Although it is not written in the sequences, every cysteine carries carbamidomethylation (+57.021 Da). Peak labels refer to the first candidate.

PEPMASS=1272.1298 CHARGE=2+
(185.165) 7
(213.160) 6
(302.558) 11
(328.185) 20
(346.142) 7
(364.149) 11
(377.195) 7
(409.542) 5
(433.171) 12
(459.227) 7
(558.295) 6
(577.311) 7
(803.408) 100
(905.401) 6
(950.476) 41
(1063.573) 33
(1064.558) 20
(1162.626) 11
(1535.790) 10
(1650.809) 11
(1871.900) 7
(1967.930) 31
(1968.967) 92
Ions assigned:
- 377.195: y3
- 577.311: y5
- 803.408: y7
- 950.476: y8
- 1063.573: y9
- 1162.626: y10
- 1535.790: y14
- 1650.809: y15
- 1967.930: y18
- 213.160: b2
- 328.185: b3
- 558.295: b5-H2O
- 185.165: a2
- 346.142: internal-DFT-H2O
- 364.149: internal-DFT
- 433.171: internal-PGYD
What it could be:
- LVDFTPGYDTNSAVLFPETVAMR: 99%
Calculated mass: 2542.2414 Da
Matched intensity: 68%
Bond coverage: 11 of 22
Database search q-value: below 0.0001
Observed mass: 2542.245 Da
Order taken from the database: L1-V2, F4-T5, P6-Y8, T10-A13, P17-E18, T19-V20, A21-R23

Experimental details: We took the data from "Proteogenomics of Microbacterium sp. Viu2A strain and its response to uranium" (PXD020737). The sample comes from Microbacterium sp. Recorded for this sample: strain: Viu2A. The sample was digested using trypsin. The instrument used was Q Exactive HF.